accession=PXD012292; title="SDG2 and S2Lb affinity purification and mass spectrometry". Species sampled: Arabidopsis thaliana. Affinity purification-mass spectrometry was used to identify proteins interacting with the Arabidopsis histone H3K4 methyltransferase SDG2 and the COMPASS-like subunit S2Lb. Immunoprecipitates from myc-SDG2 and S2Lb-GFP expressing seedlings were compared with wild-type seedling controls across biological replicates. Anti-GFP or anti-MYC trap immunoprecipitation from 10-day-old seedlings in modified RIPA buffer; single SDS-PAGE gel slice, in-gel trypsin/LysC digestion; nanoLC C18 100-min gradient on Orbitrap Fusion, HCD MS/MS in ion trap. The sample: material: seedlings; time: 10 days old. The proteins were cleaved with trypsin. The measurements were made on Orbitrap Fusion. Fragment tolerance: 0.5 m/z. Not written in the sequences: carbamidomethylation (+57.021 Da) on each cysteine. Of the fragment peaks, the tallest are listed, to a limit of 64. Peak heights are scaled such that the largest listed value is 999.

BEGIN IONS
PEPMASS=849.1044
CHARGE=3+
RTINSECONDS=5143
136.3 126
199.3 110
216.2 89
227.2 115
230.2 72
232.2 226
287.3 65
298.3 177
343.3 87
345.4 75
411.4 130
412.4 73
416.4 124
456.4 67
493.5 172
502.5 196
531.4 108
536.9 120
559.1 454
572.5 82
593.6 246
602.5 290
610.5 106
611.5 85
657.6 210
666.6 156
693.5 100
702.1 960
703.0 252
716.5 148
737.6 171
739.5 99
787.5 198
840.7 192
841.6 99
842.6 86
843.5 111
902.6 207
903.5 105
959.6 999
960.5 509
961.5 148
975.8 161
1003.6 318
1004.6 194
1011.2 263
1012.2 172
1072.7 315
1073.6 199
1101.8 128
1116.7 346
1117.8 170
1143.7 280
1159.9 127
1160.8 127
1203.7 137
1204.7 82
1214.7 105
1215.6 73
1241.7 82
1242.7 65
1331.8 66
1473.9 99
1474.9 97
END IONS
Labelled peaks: [(959.6, "y10+"), (702.1, "b12++"), (960.5, "y10+ M+1"), (559.1, "b9++"), (1116.7, "b9+"), (1003.6, "b8+"), (1072.7, "y11+"), (602.5, "b10++ or y6+"), (1143.7, "y12+"), (232.2, "y2+"), (902.6, "y9+"), (1073.6, "y11+ M+1"), (787.5, "y8+"), (502.5, "b8++"), (1004.6, "b8+ M+1"), (840.7, "b7+"), (298.3, "b2+"), (737.6, "b13++"), (1117.8, "b9+ M+1"), (666.6, "b11++"), (716.5, "y7+"), (1203.7, "b10+"), (136.3, "immonium Y"), (416.4, "y4+"), (536.9, "y11++"), (843.5, "parent-H2O+++"), (199.3, "b1+"), (531.4, "y5+"), (610.5, "b5+"), (903.5, "y9+ M+1"), (1214.7, "y13+"), (841.6, "b7+ M+1"), (739.5, "b6+"), (1473.9, "b13+"), (1474.9, "b13+ M+1"), (1204.7, "b10+ M+1"), (572.5, "y12++"), (345.4, "y3+"), (1215.6, "y13+ M+1"), (1331.8, "b11+")]
Ranking:
1. [Acetyl]-RVQLAETYLSQAALGDANADAIGR	weak, 55%
2. anything else	weak, 45%
Precursor neutral mass: 2544.291 Da